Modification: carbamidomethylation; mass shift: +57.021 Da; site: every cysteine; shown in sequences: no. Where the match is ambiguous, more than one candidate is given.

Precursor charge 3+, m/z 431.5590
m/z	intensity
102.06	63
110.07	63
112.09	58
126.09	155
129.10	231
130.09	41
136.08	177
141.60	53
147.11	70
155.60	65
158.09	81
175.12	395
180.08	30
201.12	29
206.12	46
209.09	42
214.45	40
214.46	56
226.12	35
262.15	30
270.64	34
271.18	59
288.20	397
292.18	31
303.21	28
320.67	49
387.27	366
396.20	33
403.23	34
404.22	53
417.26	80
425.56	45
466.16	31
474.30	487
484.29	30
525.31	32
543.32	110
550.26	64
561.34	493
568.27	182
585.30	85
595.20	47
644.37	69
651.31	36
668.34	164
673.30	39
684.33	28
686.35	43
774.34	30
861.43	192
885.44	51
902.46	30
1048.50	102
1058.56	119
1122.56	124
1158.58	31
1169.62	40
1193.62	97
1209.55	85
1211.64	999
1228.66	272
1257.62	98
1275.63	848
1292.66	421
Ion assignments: y1 +R 175.12, y2 +L 288.20, y3 +V 387.27, y4 +S 474.30, y5 +S 561.34, y9 1122.56, b4 585.30, y1-NH3 158.09, y2-NH3 271.18, y5-H2O 543.32, y6-CH4SO 644.37, y8-CH4SO 902.46, y9-CH4SO 1058.56, b2-NH3++ 155.60, b4-NH3 568.27, b5-CH4SO 668.34, p-H2O+++ 425.56, p 1292.66, imm(E) 102.06, imm(R-NH3) 112.09
Likeliest peptide: (ac)-KREEM(ox)SSVLR, probability 0.35; or K(ac)REEM(ox)SSVLR, probability 0.30; or something unlisted, probability 0.35
Precursor neutral mass: 1291.655 Da

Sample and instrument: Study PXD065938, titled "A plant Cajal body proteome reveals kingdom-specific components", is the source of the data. The sample was prepared from Nicotiana benthamiana. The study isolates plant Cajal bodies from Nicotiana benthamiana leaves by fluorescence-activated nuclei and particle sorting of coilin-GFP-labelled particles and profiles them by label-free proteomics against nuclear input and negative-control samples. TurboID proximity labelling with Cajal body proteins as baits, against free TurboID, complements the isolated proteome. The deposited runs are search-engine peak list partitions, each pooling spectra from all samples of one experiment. Sample conditions: material: leaf; extract: streptavidin-enriched biotinylated proteins; treatment: biotin labelling; method: Q Exactive HF, top7; pooled peak list. Proteolysis: trypsin. The software merged each recognised isotope cluster into one peak at charge 1.